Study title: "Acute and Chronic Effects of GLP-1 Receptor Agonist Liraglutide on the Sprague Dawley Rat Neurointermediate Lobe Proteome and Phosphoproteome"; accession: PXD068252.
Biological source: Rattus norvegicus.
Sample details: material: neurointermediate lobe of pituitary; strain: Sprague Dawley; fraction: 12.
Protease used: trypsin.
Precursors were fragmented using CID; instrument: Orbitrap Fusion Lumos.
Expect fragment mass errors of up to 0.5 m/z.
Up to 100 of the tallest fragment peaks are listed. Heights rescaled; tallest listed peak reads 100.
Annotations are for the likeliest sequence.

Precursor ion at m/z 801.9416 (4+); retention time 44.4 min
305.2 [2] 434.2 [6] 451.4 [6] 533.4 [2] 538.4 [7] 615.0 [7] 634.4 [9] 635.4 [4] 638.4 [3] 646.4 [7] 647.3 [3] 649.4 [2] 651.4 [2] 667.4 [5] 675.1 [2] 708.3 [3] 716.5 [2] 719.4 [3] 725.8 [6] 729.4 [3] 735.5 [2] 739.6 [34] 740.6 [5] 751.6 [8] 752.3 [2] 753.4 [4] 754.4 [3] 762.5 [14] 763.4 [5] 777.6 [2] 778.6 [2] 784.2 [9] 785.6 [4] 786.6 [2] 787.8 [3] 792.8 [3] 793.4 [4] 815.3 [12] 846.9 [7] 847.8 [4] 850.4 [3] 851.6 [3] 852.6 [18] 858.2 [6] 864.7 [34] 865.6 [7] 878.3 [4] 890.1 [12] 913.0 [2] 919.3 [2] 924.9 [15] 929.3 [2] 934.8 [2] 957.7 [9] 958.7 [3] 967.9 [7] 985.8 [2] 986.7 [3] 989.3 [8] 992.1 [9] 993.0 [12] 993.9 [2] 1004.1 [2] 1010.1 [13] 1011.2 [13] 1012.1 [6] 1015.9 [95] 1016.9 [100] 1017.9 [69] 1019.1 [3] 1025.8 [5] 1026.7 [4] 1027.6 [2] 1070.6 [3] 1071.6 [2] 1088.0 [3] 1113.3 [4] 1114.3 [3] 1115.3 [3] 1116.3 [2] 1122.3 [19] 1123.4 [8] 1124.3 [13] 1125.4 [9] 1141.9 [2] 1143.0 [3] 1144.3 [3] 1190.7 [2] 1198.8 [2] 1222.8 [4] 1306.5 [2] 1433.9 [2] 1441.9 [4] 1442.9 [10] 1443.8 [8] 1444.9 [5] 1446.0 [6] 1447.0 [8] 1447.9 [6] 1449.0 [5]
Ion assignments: 451.4 -> y1; 538.4 -> y2; 667.4 -> y3; 864.7 -> y10++; 957.7 -> y12++; 815.3 -> y14+++; 634.4 -> b3; 762.5 -> b4; 739.6 -> b8++; 852.6 -> b10++; 890.1 -> b16+++; 649.4 -> y3-H2O; 924.9 -> b12++ or y17+++; 635.4 -> b3 iso1; 763.4 -> b4 iso1
Proposed peptide: [+304.2071]-EAEQPK[+304.2071]GEPESGEK[+304.2071]EESK[+304.2071] (confidence 0.99)
Formula: C113[13C]28H230N26[15N]8O48
Calculated mass: 3203.7304 Da
Error: +2.2 ppm
Explained intensity: 22%
Bonds covered: 8 of 17
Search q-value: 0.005
Precursor neutral mass: 3203.737 Da
Order not shown by the fragments: E1-E3, P5-K6, G7-E8, P9-E10, S11-E15